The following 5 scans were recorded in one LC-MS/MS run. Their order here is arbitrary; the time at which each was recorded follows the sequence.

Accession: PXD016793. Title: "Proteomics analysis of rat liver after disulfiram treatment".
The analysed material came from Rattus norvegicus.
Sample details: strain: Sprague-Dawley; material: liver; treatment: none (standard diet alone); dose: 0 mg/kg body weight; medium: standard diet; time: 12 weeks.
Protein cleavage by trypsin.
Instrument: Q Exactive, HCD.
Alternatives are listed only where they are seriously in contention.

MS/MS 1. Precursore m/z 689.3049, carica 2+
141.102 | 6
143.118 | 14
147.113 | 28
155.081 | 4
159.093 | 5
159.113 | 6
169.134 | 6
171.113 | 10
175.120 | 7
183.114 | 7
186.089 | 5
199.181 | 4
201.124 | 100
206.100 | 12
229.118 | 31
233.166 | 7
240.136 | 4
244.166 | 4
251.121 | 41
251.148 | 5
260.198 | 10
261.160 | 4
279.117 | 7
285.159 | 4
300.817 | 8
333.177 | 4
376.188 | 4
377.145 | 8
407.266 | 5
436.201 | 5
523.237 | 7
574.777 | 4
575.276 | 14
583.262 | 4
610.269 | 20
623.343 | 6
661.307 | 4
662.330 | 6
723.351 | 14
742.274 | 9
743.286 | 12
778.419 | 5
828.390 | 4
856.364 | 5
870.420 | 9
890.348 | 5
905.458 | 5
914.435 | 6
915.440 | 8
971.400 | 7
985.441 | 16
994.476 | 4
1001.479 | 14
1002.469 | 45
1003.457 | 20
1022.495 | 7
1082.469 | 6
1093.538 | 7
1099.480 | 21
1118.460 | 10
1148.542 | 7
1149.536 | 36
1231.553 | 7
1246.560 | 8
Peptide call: MFNDFLSSSSDK
Confidence in the match: 99%
Fragment annotation: 251.12 (a2), 147.11 (y1), 1099.48 (y10), 610.27 (y6), 985.44 (y9), 723.35 (y7), 870.42 (y8), 377.15 (int FND), 1246.56 (y11), 279.12 (b2), 523.24 (y5), 1082.47 (y10-NH3), 436.20 (y4), 376.19 (int DFL)
Elution time: 94.8 minutes

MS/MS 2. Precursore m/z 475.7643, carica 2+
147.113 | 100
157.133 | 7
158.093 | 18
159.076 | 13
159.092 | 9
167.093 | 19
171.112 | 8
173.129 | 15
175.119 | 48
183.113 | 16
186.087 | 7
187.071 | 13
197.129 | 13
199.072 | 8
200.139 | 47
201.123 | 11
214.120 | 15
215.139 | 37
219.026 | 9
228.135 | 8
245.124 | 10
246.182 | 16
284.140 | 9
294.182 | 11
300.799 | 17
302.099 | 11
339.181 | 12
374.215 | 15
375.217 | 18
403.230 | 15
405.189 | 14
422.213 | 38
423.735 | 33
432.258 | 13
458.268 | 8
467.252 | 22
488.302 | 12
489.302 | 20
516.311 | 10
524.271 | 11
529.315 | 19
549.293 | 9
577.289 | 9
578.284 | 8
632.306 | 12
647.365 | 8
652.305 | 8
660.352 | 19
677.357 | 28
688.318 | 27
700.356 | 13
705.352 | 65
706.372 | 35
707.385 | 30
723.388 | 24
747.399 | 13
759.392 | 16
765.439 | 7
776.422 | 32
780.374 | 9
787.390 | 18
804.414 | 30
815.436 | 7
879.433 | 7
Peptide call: NIH[Carbamidomethyl]PWVK
Confidence in the match: 90%
Fragment annotation: 147.11 (y1), 705.35 (b5), 200.14 (a2), 422.21 (b3), 706.37 (y5-NH3), 776.42 (a6), 804.41 (b6), 688.32 (b5-NH3), 723.39 (y5), 467.25 (prec-NH3²⁺), 529.32 (y4), 787.39 (b6-NH3), 246.18 (y2), 405.19 (b3-NH3), 432.26 (y3), 577.29 (int H[Carbamidomethyl]PWV), 284.14 (int PW), 159.09 (W immonium), 228.14 (b2)
Elution time: 46.0 minutes

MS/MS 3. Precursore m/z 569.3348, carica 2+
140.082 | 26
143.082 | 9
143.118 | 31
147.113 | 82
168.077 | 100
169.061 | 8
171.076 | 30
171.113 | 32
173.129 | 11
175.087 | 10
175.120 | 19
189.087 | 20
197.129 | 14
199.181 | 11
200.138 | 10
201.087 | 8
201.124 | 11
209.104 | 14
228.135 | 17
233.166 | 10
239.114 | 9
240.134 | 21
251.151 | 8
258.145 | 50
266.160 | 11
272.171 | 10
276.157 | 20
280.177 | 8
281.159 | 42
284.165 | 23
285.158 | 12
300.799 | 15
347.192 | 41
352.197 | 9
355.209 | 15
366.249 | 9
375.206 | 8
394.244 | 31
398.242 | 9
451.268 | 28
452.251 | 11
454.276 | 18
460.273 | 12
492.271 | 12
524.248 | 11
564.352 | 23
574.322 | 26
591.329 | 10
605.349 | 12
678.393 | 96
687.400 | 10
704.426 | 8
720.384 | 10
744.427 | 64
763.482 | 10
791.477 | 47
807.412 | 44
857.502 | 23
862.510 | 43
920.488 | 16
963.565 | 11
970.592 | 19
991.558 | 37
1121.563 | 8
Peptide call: HTVVLQLAEK
Confidence in the match: 90%
Fragment annotation: 678.39 (b6), 147.11 (y1), 258.15 (y2-H2O), 791.48 (b7), 862.51 (b8), 347.19 (y3), 991.56 (b9), 276.16 (y2), 460.27 (y4), 963.57 (a9), 763.48 (a7), 239.11 (b2)
Elution time: 104.2 minutes

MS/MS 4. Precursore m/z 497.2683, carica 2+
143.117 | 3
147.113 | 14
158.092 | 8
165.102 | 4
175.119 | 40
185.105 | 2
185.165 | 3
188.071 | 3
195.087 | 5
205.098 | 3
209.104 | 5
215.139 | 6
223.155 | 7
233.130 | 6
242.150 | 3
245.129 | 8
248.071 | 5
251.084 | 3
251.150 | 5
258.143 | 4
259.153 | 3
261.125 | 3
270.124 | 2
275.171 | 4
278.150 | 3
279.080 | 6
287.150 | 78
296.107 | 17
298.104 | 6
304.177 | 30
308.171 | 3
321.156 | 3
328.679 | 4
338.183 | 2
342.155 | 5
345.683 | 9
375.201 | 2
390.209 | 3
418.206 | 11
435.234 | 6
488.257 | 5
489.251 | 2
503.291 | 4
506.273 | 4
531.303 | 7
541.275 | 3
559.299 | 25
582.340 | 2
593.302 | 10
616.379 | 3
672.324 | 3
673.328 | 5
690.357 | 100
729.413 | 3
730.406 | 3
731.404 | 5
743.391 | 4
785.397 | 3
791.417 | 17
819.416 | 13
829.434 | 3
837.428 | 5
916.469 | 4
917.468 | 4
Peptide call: FRPSAPYR
Confidence in the match: 99%
Fragment annotation: 690.36 (y6), 287.15 (b2-NH3), 175.12 (y1), 304.18 (b2), 559.30 (b5), 791.42 (a7), 819.42 (b7), 418.21 (y3-NH3), 593.30 (y5), 345.68 (y6²⁺), 158.09 (y1-NH3), 245.13 (y4-NH3²⁺), 531.30 (a5), 435.23 (y3), 233.13 (int PY-CO), 673.33 (y6-NH3), 488.26 (b4), 506.27 (y4), 328.68 (b6²⁺), 261.13 (int PY), 321.16 (y2-NH3), 829.43 (y7-NH3), 338.18 (y2), 489.25 (y4-NH3)
Elution time: 53.2 minutes

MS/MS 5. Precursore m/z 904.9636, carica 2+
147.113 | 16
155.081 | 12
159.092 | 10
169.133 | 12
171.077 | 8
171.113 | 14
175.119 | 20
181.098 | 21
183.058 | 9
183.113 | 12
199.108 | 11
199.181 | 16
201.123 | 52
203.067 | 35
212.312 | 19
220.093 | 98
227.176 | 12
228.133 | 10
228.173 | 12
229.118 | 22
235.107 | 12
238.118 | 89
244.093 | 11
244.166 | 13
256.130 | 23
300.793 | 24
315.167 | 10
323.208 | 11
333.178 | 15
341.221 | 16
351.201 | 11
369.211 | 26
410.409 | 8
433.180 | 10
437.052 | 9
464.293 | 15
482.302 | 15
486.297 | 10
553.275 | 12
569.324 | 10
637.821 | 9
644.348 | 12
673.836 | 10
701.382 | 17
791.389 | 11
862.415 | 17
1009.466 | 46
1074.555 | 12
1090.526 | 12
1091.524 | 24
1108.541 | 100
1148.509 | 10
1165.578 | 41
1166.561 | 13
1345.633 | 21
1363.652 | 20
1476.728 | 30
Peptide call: VKGYENGNFVGPTIISN
Confidence in the match: 99%
Fragment annotation: 1108.54 (b10), 220.09 (y2), 238.12 (int GPT-H2O), 201.12 (int IS), 1009.47 (b9), 1165.58 (b11), 203.07 (y2-NH3), 1476.73 (b14), 369.21 (int GPTI), 1091.52 (b10-NH3), 256.13 (int GPT), 1345.63 (b13-H2O), 181.10 (int PT-H2O), 1363.65 (b13), 701.38 (y7), 862.42 (b8), 199.18 (int II-CO), 333.18 (y3), 171.11 (int PT-CO), 155.08 (int GP), 228.17 (b2), 227.18 (int II), 183.11 (int IS-H2O), 1090.53 (b10-H2O), 199.11 (int PT), 244.09 (int EN), 315.17 (y3-H2O), 433.18 (int NGNF)
Elution time: 98.1 minutes